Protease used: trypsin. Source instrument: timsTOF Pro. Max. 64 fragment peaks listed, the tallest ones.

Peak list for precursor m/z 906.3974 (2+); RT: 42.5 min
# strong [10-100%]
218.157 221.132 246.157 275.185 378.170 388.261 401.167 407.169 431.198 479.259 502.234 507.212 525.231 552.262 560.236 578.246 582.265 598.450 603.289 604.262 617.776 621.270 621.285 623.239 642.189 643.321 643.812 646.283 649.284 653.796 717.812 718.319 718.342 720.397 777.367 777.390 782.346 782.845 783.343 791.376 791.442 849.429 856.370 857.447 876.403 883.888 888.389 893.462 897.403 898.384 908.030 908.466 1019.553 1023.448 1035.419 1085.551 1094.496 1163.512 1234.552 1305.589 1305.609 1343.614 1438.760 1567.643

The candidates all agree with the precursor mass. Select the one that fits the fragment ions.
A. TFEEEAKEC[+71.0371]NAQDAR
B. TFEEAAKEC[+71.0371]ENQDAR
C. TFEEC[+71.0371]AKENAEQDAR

Candidate B. Series b and y, matched ions: 6 for A, 15 for B and 6 for C.

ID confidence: near certain, 99%
Assigned peaks:
  246.16 y2
  603.29 y5
  1035.42 y8
  1163.51 y9
  582.27 y9++
  1234.55 y10
  617.78 y10++
  1305.59 y11
  717.81 y12++
  782.35 y13++
  378.17 b3
  507.21 b4
  578.25 b5
  649.28 b6
  777.37 b7
  560.24 b5-H2O
  221.13 a2
  621.29 a6
  897.40 prec-H2O++
  401.17 internal-EEAA
  718.32 y12++ isotope
  782.85 y13++ isotope
  783.34 y13++ 2nd isotope